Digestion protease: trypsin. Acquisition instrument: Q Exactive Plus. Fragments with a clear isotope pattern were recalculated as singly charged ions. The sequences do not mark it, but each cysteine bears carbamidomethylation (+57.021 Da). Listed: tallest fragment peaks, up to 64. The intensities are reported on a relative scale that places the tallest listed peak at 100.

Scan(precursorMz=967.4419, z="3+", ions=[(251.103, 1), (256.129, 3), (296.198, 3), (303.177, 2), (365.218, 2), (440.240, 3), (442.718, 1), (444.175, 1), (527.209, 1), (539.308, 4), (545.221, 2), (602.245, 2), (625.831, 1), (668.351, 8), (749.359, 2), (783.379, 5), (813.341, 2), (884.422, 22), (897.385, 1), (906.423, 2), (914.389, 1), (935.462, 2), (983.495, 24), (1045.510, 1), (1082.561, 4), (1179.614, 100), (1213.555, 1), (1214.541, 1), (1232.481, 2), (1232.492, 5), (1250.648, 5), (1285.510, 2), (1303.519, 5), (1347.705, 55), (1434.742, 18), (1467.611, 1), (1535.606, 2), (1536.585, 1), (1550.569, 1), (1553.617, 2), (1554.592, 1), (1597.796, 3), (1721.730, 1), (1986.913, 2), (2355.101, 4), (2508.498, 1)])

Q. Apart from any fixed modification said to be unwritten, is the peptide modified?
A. Yes, the following: deamidation on N3 and oxidation on M13.

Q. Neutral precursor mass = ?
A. 2899.304 Da, i.e. (m/z − 1.00728) × 3.

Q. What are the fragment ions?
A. y2 +QR = 303.177, y3 +H = 440.240, y4 +V = 539.308, y5 +E = 668.351, y6 +D = 783.379, y7 +T = 884.422, y7^2+ = 442.718, y8 +V = 983.495, y9 +V = 1082.561, y10 +P = 1179.614, y11 +A = 1250.648, y11^2+ = 625.831, y12 +P = 1347.705, y13 +S = 1434.742, y14 +Y = 1597.796, b5 = 444.175, b6 +T = 545.221, b7 +G = 602.245, b9 +PN = 813.341, b10 +T = 914.389, b14 = 1232.481, b15 +A = 1303.519, b17 +YS = 1553.617, b19 +PA = 1721.730, b6-H2O = 527.209, b15-H2O = 1285.510, b17-H2O = 1535.606, b17-NH3 = 1536.585, int YS = 251.103, int TGP = 256.129, int PVV = 296.198, int PAPV = 365.218

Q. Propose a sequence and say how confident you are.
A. VGN(+0.98)GDTGPNTGGM(+15.99)GAYSPAPVVTDEVHQR
Estimated confidence: 90%
Close rivals: -

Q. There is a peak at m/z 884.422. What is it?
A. m/z 884.422, ion y7, the last 7 residues (TDEVHQR), charge 1+.

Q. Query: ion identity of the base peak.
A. m/z 1179.614 is assigned as y10, that is, the last 10 residues (PVVTDEVHQR), charge 1+.

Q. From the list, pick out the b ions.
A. b5, b6, b7, b9, b10, b14, b15, b17 and b19.